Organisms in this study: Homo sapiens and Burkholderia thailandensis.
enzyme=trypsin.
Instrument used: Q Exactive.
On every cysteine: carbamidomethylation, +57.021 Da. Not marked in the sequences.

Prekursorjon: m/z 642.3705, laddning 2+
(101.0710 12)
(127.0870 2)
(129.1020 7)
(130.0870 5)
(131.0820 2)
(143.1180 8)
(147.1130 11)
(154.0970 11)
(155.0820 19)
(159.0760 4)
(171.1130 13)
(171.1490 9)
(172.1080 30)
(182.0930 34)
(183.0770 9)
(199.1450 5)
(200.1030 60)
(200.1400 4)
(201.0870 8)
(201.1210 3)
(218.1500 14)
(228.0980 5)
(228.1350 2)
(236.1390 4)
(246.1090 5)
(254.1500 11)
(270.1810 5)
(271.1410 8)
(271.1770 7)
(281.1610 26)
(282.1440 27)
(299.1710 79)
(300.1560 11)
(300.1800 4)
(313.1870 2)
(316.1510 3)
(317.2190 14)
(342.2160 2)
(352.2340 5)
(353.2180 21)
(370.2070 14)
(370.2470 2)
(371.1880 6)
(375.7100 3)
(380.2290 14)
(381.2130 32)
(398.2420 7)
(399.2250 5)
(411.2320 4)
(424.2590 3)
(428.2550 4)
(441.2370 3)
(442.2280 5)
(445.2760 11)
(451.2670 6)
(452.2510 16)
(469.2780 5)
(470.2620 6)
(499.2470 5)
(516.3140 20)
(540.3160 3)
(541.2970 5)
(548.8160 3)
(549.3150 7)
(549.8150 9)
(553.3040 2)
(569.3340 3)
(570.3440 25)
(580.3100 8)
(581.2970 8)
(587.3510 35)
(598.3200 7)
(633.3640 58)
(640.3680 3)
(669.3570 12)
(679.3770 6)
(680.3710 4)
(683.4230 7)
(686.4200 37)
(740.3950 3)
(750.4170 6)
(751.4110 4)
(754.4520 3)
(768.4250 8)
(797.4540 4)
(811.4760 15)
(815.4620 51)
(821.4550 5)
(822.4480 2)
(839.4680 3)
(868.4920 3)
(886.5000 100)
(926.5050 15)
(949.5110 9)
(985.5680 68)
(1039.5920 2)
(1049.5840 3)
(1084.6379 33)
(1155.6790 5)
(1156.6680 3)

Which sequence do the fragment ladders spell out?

The precursor sits at m/z 642.3705 with charge 2+, so the neutral mass is 1282.726 Da.

Stepping through the y ions from the C-terminus, beginning from water plus a proton (19.018):
y1 147.1130: +128.0952 = K
y2 218.1500: +71.0370 = A
y3 317.2190: +99.0690 = V
y4 445.2760: +128.0570 = Q
y5 516.3140: +71.0380 = A
y6 587.3510: +71.0370 = A
y7 686.4200: +99.0690 = V
y8 815.4620: +129.0420 = E
y9 886.5000: +71.0380 = A
y10 985.5680: +99.0680 = V
y11 1084.6379: +99.0699 = V
y12 1155.6790: +71.0411 = A
Intact peptide (MH+) less the final y ion: 128.05 = Q

In the b series, reading runs from the N-terminus and begins at a proton (1.007):
b2 200.1030: +199.0957 = a gap (could be A + Q, in either order)
b3 299.1710: +99.0680 = V
b4 398.2420: +99.0710 = V
b5 469.2780: +71.0360 = A
b6 598.3200: +129.0420 = E
b8 768.4250: +170.1050 = a gap (could be A + V, or G + L/I, in either order)
b9 839.4680: +71.0430 = A

The assignment is QAVVAEVAAQVAK, and calculation gives its mass as 1282.725 Da.

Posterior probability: 0.99
Identified fragments: 101.0710 -> a1, 129.1020 -> y1-H2O, 130.0870 -> y1-NH3, 143.1180 -> internal AV-CO, 147.1130 -> y1, 171.1130 -> internal AV, 171.1490 -> internal VV-CO, 172.1080 -> a2, 182.0930 -> b2-H2O, 183.0770 -> b2-NH3, 199.1450 -> internal VV, 200.1030 -> b2, 200.1400 -> y2-H2O, 201.0870 -> internal AE, 201.1210 -> y2-NH3, 218.1500 -> y2, 228.1350 -> internal QV, 270.1810 -> internal AVV, 271.1410 -> internal AAQ, 271.1770 -> a3, 281.1610 -> b3-H2O, 282.1440 -> b3-NH3, 299.1710 -> b3, 300.1560 -> internal VAE, 317.2190 -> y3, 370.2070 -> internal VAAQ, 370.2470 -> a4, 380.2290 -> b4-H2O, 381.2130 -> b4-NH3, 398.2420 -> b4, 399.2250 -> y8-H2O++, 428.2550 -> y4-NH3, 445.2760 -> y4, 451.2670 -> b5-H2O, 452.2510 -> b5-NH3, 469.2780 -> b5, 516.3140 -> y5, 569.3340 -> y12-H2O++, 580.3100 -> b6-H2O, 581.2970 -> b6-NH3, 587.3510 -> y6, 598.3200 -> b6, 633.3640 -> precursor-H2O++, 679.3770 -> b7-H2O, 686.4200 -> y7, 750.4170 -> b8-H2O, 768.4250 -> b8, 797.4540 -> y8-H2O, 815.4620 -> y8, 821.4550 -> b9-H2O, 839.4680 -> b9, 868.4920 -> y9-H2O, 886.5000 -> y9, 949.5110 -> b10-H2O, 985.5680 -> y10, 1084.6379 -> y11, 1155.6790 -> y12